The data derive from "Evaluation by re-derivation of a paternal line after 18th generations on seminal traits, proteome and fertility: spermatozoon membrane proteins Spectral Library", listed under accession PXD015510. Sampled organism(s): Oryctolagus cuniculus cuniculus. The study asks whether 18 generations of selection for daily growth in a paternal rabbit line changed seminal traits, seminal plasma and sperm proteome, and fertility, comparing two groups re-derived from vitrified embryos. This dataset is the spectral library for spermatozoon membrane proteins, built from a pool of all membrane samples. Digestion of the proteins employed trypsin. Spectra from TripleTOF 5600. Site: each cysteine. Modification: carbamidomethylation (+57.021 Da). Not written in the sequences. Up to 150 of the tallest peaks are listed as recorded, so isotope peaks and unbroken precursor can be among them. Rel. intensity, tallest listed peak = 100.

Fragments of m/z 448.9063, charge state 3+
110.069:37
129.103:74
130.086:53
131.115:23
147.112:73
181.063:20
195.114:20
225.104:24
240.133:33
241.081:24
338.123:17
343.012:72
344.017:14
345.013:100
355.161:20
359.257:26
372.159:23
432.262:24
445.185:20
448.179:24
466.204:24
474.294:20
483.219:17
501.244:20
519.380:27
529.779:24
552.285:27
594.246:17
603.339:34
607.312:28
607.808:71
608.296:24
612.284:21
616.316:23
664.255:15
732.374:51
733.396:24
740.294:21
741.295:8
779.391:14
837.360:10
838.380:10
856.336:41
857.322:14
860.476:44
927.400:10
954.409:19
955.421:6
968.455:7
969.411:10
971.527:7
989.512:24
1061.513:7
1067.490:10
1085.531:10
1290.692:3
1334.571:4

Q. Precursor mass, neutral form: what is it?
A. From (m/z − 1.00728) × 3 we get 1343.697 Da.

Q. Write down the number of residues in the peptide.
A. Residues: 11.

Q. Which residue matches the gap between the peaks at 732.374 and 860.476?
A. The residue mass of lysine (K) is 128.095, which matches the gap of 128.102.

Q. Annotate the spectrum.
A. y1 (147.112) | y4 (474.294) | y5 (603.339) | y6 (732.374) | y7 (860.476) | y8 (989.512) | y9^2 (552.285) | y10^2 (616.316) | b9 (1085.531) | y1-H2O (129.103) | y1-NH3 (130.086) | y8-H2O (971.527) | y10-H2O^2 (607.312) | y10-NH3^2 (607.808) | b8-H2O (968.455) | b8-NH3 (969.411) | b9-H2O (1067.490)

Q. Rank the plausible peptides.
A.
* IQNEKEEDVLK: 0.99